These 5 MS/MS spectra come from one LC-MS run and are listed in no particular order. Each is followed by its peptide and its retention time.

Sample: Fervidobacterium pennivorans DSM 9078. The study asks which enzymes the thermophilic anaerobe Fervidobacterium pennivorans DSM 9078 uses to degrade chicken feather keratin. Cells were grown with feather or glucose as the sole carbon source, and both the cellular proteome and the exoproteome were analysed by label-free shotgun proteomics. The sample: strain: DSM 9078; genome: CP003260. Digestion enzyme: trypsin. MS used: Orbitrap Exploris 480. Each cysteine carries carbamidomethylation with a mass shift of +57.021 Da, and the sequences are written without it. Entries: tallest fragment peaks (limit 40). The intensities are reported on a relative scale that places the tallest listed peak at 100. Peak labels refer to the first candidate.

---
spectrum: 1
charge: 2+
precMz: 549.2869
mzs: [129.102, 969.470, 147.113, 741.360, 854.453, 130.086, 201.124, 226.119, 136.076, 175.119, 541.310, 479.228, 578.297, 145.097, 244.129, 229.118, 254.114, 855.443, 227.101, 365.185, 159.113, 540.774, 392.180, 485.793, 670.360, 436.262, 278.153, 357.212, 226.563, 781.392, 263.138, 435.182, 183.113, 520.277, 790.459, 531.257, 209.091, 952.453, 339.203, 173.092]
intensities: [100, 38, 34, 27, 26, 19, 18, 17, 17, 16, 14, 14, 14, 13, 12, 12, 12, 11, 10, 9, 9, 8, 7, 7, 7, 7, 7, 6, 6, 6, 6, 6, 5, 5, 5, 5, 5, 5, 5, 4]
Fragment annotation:
147.11: y1 +K
278.15: y2 +M
365.19: y3 +S
479.23: y4 +N
578.30: y5 +V
741.36: y6 +Y
969.47: y8 +DI
244.13: b2 +KD
357.21: b3 +I
520.28: b4 +Y
129.10: y1-H2O
130.09: y1-NH3
952.45: y8-NH3
226.12: b2-H2O
227.10: b2-NH3
339.20: b3-H2O
540.77: parent-NH3 2+
201.12: DI-CO internal
229.12: DI internal
263.14: YV internal
392.18: DIY internal
136.08: imm. Y
Peptide: KDIYVNSMK
Certainty: 99%
Other candidates: none in contention
tR = 26.6 min

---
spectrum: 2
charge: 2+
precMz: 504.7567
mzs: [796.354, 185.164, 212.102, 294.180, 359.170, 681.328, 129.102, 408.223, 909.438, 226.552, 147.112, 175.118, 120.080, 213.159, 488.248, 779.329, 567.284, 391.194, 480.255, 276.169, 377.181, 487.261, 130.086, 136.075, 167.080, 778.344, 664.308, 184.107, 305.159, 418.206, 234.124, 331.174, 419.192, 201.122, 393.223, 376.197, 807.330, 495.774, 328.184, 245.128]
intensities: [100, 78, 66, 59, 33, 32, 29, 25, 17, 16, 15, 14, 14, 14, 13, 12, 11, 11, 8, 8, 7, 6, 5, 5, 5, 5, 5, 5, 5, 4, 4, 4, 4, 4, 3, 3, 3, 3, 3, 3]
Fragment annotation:
175.12: y1 +R
393.22: y3 +AF
480.26: y4 +S
567.28: y5 +S
681.33: y6 +N
796.35: y7 +D
909.44: y8 +I
213.16: b2 +VI
328.18: b3 +D
305.16: y2-NH3
376.20: y3-NH3
664.31: y6-NH3
778.34: y7-H2O
779.33: y7-NH3
185.16: a2
120.08: imm. F
Peptide: VIDNSSAFR
Certainty: 99%
Other candidates: none in contention
tR = 28.6 min

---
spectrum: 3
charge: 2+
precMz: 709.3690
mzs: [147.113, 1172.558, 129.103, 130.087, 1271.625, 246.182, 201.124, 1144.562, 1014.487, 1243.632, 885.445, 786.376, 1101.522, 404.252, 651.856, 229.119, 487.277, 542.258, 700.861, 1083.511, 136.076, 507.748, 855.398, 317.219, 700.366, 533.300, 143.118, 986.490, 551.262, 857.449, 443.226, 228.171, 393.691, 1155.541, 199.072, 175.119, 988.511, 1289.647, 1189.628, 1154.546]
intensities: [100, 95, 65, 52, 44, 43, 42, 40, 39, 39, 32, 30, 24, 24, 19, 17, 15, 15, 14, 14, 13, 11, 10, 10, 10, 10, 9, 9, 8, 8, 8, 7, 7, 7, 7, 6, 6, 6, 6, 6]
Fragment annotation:
147.11: y1 +K
246.18: y2 +V
317.22: y3 +A
404.25: y4 +S
533.30: y5 +E
487.28: y9 2+
1189.63: y11 +TD
651.86: y12 2+ +I
229.12: b2 +DI
786.38: b7
393.69: b7 2+
885.45: b8 +V
443.23: b8 2+
1014.49: b9 +E
507.75: b9 2+
1101.52: b10 +S
551.26: b10 2+
1172.56: b11 +A
1271.63: b12 +V
129.10: y1-H2O
130.09: y1-NH3
228.17: y2-H2O
1083.51: b10-H2O
542.26: b10-H2O 2+
1154.55: b11-H2O
1155.54: b11-NH3
201.12: a2
857.45: a8
986.49: a9
1144.56: a11
1243.63: a12
700.37: parent-H2O 2+
700.86: parent-NH3 2+
Peptide: DITDRNAVESAVK
Certainty: 99%
Other candidates: none in contention
tR = 68.8 min

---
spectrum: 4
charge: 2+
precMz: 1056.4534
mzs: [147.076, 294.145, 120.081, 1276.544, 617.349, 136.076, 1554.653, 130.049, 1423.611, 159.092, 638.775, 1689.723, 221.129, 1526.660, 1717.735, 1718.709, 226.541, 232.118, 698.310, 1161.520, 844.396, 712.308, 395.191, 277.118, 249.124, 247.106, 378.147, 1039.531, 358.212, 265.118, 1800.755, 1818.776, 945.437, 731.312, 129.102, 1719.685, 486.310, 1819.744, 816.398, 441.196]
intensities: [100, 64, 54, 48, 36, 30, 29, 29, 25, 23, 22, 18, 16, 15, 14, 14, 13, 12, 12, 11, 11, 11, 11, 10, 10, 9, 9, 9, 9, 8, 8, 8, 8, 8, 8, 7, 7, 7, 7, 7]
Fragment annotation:
147.08: y1 +Q
294.15: y2 +F
395.19: y3 +T
731.31: b6
844.40: b7 +I
945.44: b8 +T
1161.52: b10 +SE
1276.54: b11 +D
638.78: b11 2+
1423.61: b12 +F
712.31: b12 2+
1554.65: b13 +M
1717.74: b14 +Y
1818.78: b15 +T
130.05: y1-NH3
277.12: y2-NH3
1800.76: b15-H2O
816.40: a7
1526.66: a13
1689.72: a14
221.13: TF-CO internal
247.11: YT-H2O internal
249.12: TF internal
265.12: YT internal
120.08: imm. F
136.08: imm. Y
159.09: imm. W
Peptide: WSDGREITSEDFMYTFQ
Certainty: 99%
Other candidates: none in contention
tR = 90.5 min

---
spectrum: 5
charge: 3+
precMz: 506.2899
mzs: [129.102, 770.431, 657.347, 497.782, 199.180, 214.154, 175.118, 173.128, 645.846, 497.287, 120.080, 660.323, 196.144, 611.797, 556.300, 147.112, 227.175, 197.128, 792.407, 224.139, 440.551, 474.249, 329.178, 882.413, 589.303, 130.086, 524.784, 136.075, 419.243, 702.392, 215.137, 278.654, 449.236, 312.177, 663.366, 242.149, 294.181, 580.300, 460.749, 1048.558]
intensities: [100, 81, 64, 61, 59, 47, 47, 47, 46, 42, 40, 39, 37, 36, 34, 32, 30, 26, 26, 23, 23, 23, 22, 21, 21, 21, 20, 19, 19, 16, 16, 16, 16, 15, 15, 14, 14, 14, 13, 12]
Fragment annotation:
175.12: y1 +R
312.18: y2 +H
449.24: y3 +H
663.37: y5 +TI
792.41: y6 +E
460.75: y7 2+ +K
1048.56: y9 +GA
524.78: y9 2+
589.30: y10 2+ +E
645.85: y11 2+ +L
702.39: y12 2+ +L
227.18: b2 +IL
580.30: y10-H2O 2+
419.24: b8-NH3 2+
199.18: a2
329.18: AKE internal
Peptide: ILLEGAKETIHHR
Certainty: 99%
Other candidates: none in contention
tR = 30.2 min